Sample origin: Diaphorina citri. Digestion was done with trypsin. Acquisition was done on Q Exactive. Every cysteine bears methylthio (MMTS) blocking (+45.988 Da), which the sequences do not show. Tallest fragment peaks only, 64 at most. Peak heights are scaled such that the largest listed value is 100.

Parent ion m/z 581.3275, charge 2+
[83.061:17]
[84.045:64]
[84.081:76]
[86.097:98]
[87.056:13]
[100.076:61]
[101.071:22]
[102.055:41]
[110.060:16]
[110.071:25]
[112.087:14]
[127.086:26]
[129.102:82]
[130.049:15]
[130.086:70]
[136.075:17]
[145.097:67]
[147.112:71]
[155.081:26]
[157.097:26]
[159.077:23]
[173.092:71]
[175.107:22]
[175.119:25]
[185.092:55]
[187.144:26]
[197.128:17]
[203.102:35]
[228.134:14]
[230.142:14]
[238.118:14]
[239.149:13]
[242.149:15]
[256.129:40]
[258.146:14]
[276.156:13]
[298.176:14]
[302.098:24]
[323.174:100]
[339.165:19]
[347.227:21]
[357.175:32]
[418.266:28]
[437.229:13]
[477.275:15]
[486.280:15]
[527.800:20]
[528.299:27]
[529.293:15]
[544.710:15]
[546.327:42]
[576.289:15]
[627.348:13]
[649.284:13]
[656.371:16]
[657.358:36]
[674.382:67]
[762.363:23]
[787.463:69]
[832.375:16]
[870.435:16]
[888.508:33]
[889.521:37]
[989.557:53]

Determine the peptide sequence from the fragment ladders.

Precursor record: m/z 581.3275 | charge 2+ | neutral mass 1160.640 Da.

The y series is read from the C-terminus and starts from water plus a proton (19.018):
y1 147.112: +128.094 = K
y3 347.227: +200.115 = a gap that could be L/I + S, or T + V
y4 418.266: +71.039 = A
y5 546.327: +128.061 = Q
y6 674.382: +128.055 = Q
y7 787.463: +113.081 = L/I
y8 888.508: +101.045 = T
y9 989.557: +101.049 = T
Remainder from the last y ion to MH+: 172.09 = a gap that could be A + T

Combined: <172.09>TTLQQA<200.115>K. These steps give only the mass of each gap. Any L could be I.

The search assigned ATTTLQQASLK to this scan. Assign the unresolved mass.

The gap of 172.09 is AT, calculated 172.085.
The gap of 200.115 is SL, calculated 200.116.
Whole peptide: calculated 1160.640 Da, measured 1160.640.

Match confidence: high
Fragment matches:
mz,ion
84.045,imm(Q-NH3)
84.081,imm(K-NH3)
86.097,imm(L/I)
101.071,imm(Q)
129.102,y1-H2O
130.086,y1-NH3
145.097,a2
147.112,y1
155.081,b2-H2O
159.077,int(AS)
173.092,b2
175.107,int(TT-CO)
185.092,int(TT-H2O)
203.102,int(TT)
242.149,int(LQ)
256.129,b3-H2O
347.227,y3
357.175,b4-H2O
418.266,y4
486.280,y9-H2O++
529.293,y5-NH3
546.327,y5
656.371,y6-H2O
657.358,y6-NH3
674.382,y6
787.463,y7
888.508,y8
989.557,y9